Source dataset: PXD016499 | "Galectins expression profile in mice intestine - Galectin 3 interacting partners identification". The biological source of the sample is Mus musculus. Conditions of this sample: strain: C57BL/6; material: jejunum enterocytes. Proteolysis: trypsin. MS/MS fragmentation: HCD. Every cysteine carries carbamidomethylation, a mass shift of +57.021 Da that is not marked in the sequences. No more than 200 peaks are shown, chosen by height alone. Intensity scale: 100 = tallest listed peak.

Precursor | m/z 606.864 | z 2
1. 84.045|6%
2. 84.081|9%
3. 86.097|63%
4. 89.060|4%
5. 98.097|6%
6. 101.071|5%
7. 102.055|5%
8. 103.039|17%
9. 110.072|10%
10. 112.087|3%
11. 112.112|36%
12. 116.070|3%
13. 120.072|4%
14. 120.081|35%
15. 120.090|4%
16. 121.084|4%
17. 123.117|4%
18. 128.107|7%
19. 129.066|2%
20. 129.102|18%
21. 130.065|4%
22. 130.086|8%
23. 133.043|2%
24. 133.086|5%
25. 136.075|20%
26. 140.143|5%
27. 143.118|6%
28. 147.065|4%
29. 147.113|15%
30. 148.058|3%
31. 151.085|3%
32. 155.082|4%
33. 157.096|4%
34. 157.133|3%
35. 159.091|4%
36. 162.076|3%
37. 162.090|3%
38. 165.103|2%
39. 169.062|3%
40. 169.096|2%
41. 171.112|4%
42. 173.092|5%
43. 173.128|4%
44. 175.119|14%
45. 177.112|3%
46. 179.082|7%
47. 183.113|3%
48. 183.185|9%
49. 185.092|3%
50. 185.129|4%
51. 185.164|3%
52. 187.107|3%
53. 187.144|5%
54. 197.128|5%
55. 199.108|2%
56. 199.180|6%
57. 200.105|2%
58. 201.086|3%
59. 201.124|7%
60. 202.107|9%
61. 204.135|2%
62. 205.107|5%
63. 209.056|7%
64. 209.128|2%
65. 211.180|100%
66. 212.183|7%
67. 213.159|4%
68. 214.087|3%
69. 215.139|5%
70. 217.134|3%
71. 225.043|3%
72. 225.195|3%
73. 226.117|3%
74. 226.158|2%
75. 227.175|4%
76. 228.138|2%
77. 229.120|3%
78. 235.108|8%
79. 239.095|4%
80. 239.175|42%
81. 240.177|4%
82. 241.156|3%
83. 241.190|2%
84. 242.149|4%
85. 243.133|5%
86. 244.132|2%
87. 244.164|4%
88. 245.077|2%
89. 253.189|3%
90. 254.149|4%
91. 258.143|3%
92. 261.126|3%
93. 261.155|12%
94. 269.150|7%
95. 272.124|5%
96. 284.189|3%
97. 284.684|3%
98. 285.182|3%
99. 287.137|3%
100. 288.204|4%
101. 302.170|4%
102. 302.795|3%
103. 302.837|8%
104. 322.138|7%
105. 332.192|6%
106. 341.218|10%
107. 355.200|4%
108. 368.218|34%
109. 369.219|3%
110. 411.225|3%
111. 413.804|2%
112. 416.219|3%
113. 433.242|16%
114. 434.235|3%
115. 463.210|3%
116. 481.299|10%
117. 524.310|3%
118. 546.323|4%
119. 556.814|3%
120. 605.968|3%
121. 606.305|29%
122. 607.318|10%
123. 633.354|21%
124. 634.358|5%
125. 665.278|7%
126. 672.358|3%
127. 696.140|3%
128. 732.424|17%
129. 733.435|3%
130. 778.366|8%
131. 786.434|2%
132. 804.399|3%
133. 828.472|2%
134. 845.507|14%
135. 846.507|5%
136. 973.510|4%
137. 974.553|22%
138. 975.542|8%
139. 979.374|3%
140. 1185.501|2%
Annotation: y1 +K (147.113), y2 +N (261.155), y3 +A (332.192), y4 +T (433.242), y5 +I (546.323), y6 +S (633.354), y7 +V (732.424), y8 +L (845.507), y9 +E (974.553), b2 +(+26)-VL (239.175), b3 +E (368.218), b4 +L (481.299), y1-H2O (129.102), y1-NH3 (130.086), y8-NH3 (828.472), a1 (98.097), a2 (211.180), internal TA-H2O (155.082), internal VS-H2O (169.096), internal TA (173.092), internal SI-CO (173.128), internal SI-H2O (183.113), internal LV-CO (185.164), internal VS (187.107), internal IT-CO (187.144), internal IT-H2O (197.128), internal SI (201.124), internal LV (213.159), internal IT (215.139), internal LE (243.133), internal SIT (302.170), imm(E-H2O) (84.045), imm(K-NH3) (84.081), imm(L/I) (86.097), imm(E) (102.055), a2 iso1 (212.183), b2 iso1 (240.177), b3 iso1 (369.219), y6 iso1 (634.358), y8 iso1 (846.507)
Proposed peptide: (+26)-VLELVSITANK
Assignment confidence: strong
Backbone bonds with an ion: 9 of 10
Species: Mus musculus
Residues whose order the peaks leave open: V1-L2